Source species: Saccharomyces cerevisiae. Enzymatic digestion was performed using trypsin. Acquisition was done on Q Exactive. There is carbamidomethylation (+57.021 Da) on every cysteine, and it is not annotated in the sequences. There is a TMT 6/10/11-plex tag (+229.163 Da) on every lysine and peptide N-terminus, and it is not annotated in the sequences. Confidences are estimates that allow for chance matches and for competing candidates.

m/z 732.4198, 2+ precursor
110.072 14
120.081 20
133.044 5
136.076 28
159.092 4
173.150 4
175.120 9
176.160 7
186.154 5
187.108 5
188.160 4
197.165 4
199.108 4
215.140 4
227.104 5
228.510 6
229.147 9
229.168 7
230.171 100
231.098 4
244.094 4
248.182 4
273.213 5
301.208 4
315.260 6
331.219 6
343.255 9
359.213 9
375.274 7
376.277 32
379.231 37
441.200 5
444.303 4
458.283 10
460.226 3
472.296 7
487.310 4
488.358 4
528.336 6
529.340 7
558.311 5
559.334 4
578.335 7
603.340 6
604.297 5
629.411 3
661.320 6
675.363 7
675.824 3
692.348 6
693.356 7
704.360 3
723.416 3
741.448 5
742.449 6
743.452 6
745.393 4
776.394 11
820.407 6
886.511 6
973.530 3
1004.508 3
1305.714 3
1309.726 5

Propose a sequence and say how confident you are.
IDTVLDSDK
Probability: 99%

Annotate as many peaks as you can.
  376.28 y1
  578.34 y3
  693.36 y4
  343.26 b1
  458.28 b2
  559.33 b3
  886.51 b6
  973.53 b7
  315.26 a1
  723.42 parent-H2O(2+)
  230.17 tag ion

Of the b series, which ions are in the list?
b1, b2, b3, b6 and b7.

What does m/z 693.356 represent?
m/z 693.356 corresponds to y4, i.e. the last 4 residues (DSDK), charge 1+.

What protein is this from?
Bile pigment transporter 1 (BPT1, P14772), residues 1514 to 1522.